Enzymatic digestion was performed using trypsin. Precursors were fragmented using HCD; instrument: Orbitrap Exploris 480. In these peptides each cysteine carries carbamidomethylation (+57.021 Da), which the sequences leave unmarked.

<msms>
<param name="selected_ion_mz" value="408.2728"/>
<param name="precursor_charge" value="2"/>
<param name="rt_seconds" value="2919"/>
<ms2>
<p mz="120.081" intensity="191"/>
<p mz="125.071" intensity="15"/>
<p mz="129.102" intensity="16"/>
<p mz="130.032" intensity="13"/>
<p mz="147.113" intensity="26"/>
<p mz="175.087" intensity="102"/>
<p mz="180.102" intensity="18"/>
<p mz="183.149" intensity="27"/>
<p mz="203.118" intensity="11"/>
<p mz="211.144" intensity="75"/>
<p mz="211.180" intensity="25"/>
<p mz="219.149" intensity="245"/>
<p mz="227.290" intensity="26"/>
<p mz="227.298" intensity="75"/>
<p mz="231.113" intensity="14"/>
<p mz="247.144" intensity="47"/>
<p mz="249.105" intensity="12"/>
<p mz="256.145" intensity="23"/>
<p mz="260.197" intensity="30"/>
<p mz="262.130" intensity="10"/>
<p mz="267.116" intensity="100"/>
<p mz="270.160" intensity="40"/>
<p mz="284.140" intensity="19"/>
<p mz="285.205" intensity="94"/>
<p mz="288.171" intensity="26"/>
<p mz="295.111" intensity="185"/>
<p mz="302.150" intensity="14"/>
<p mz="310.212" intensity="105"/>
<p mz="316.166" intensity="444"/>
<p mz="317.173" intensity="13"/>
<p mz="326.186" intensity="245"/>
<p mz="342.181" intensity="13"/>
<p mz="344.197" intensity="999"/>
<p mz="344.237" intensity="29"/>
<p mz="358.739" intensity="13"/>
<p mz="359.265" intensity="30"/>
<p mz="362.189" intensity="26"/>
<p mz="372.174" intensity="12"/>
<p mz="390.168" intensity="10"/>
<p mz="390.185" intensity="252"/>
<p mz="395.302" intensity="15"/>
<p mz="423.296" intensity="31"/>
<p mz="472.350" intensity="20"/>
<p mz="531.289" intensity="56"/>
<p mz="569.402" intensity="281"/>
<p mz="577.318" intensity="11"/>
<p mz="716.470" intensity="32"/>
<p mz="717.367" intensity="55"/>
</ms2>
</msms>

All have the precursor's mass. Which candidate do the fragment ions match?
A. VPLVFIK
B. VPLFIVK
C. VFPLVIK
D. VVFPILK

Option C. Matching b and y ions: 5 for A, 5 for B, 10 for C and 4 for D.

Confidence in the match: near certain
Interpreted peaks: 147.113: y1 +K, 260.197: y2 +I, 359.265: y3 +V, 472.350: y4 +L, 569.402: y5 +P, 285.205: y5²⁺, 716.470: y6 +F, 358.739: y6²⁺, 247.144: b2 +VF, 344.197: b3 +P, 129.102: y1-H2O, 326.186: b3-H2O, 219.149: a2, 183.149: internal PL-CO, 211.144: internal PL, 310.212: internal PLV, 423.296: internal PLVI, 120.081: immonium F